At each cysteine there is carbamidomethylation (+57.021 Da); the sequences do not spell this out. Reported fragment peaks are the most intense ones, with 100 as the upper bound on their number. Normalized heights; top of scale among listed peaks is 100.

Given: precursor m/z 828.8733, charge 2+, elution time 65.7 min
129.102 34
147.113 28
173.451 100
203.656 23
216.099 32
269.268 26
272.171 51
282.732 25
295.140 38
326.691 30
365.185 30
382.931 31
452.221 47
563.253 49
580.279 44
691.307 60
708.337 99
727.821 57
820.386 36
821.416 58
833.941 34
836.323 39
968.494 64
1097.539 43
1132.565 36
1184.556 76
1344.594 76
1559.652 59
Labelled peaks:
- 147.113: y1 +K
- 365.185: y3 +SM
- 452.221: y4 +S
- 580.279: y5 +Q
- 708.337: y6 +Q
- 821.416: y7 +I
- 968.494: y8 +F
- 1097.539: y9 +E
- 1184.556: y10 +S
- 1344.594: y11 +C
- 1559.652: y13 +SQ
- 836.323: b7
- 129.102: y1-H2O
- 563.253: y5-NH3
- 691.307: y6-NH3
- 727.821: y12-H2O++
- 295.140: b3-H2O
- 216.099: SQ internal
Matches:
* PSQCSEFIQQSSMK [firm]
Chemical formula: C68H109N19O25S2; Intensity explained: 70%; Bonds covered: 11 of 13; Protein's organism: Homo sapiens; Precursor neutral mass: 1655.732 Da

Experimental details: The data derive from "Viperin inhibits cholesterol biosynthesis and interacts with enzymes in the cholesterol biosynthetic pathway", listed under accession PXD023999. organism=Homo sapiens. The study asks how the antiviral protein viperin affects cholesterol biosynthesis and which proteins it binds. FLAG-tagged viperin or empty vector was expressed in HEK293T cells, and anti-FLAG immunoprecipitates were analysed by label-free proteomics in triplicate to define the viperin interactome. Experimental condition: strain: HEK293T; material: cells; genotype: 3x-FLAG-viperin overexpression; treatment: anti-FLAG pull-down; extract: anti-FLAG immunoprecipitation. Protease: trypsin. Instrument: Orbitrap Fusion; fragmentation: HCD.